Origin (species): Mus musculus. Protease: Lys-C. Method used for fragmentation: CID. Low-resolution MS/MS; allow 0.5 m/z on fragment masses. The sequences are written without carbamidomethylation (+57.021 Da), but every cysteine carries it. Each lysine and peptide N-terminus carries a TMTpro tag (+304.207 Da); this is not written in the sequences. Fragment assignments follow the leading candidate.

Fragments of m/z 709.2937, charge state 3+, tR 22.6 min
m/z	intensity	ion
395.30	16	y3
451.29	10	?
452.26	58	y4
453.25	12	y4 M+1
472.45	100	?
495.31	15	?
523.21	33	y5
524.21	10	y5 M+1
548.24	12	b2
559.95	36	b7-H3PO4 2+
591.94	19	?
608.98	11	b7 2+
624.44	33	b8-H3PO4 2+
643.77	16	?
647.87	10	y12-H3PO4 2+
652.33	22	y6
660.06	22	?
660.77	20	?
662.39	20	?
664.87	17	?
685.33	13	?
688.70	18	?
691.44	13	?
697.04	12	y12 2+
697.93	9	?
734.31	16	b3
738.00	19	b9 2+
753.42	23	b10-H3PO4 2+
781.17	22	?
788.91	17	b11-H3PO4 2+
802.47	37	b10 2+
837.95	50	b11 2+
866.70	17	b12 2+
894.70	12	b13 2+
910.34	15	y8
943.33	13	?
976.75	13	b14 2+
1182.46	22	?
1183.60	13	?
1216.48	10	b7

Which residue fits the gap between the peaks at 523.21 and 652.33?
Measured gap 129.12 versus residue mass 129.04: a match to glutamate (E).

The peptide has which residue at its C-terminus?
Arginine, R.

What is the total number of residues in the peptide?
Length: 15 residues.

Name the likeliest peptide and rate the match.
DQWGS(ph)EEEEEAGGYR
How sure: almost certain, 99%

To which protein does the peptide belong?
Cdc42 effector protein 4 (Cdc42ep4, Q9JM96), residues 219 to 233.

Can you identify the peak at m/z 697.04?
For m/z 697.04, the assignment is y12 2+: the last 12 residues (GSEEEEEAGGYR), charge 2+.